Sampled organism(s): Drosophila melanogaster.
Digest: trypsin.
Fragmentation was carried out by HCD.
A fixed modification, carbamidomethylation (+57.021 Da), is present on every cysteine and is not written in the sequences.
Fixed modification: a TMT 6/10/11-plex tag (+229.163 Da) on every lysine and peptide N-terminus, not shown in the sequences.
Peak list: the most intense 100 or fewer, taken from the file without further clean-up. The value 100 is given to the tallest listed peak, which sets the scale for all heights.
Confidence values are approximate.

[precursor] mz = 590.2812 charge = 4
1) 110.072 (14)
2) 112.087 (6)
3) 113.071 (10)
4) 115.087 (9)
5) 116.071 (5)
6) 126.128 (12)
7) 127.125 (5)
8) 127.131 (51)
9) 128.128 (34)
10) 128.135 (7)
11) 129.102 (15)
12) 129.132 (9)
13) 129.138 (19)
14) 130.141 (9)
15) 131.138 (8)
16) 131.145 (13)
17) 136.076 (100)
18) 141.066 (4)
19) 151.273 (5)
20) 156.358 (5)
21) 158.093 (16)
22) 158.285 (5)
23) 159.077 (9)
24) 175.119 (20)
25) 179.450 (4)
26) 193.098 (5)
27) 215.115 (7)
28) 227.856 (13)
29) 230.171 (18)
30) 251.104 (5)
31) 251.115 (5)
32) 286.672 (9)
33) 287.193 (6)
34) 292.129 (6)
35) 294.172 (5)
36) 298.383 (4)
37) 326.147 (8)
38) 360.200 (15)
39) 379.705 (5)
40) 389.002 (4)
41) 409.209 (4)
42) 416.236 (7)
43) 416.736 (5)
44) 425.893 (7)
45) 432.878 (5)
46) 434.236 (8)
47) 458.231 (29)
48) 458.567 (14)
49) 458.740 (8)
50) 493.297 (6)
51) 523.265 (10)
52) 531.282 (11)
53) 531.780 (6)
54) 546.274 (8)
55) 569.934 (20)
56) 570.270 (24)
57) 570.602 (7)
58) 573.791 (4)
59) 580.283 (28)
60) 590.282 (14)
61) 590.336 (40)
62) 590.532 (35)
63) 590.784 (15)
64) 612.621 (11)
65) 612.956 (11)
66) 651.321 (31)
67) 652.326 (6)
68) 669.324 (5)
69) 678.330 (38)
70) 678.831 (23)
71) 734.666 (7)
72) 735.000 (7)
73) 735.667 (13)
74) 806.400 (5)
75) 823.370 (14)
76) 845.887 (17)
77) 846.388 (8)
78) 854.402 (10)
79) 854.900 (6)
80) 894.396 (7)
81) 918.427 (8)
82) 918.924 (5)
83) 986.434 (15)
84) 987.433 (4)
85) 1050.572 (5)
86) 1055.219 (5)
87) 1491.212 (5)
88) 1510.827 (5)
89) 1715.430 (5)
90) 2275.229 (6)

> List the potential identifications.
GERGETGQRGDYGDAGYQGR
Certainty: high, 99%

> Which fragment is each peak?
- imm. Y, 136.076
- reporter ion, 127.131
- b11-17^2, 678.330
- precursor^4 M+1, 590.532
- reporter ion, 128.128
- y6, 651.321
- b11^3, 458.231
- y5, 580.283
- b14^3 M+1, 570.270
- b11-17^2 M+1, 678.831
- y1, 175.119
- b14^3, 569.934
- reporter ion, 129.138
- intact tag, 230.171
- b14-17^2, 845.887
- y1-17, 158.093
- y3, 360.200
- precursor^4 M+2, 590.784
- y9, 986.434
- b11^3 M+1, 458.567
- y8, 823.370
- precursor^4, 590.282
- reporter ion, 131.145
- reporter ion, 126.128
- b16^3, 612.621
- b16^3 M+1, 612.956
- y4, 523.265
- b14^2, 854.402
- reporter ion, 129.132
- TG internal, 159.077
- reporter ion, 130.141
- b3^2, 286.672
- reporter ion, 131.138
- b7^2, 458.740
- b16^2, 918.427
- b14-17^2 M+1, 846.388
- b2, 416.236
- b14^3 M+2, 570.602
- reporter ion, 128.135
- y2-17, 215.115
- y6 M+1, 652.326
- b1, 287.193
- YQ internal, 292.129
- b14^2 M+1, 854.900
- imm. R-17, 112.087
- b5^2, 379.705
- b16^2 M+1, 918.924
- reporter ion, 127.125
- y9 M+1, 987.433
- TG-18 internal, 141.066

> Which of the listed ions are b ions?
b1, b2, b3, b5, b7, b11, b14 and b16.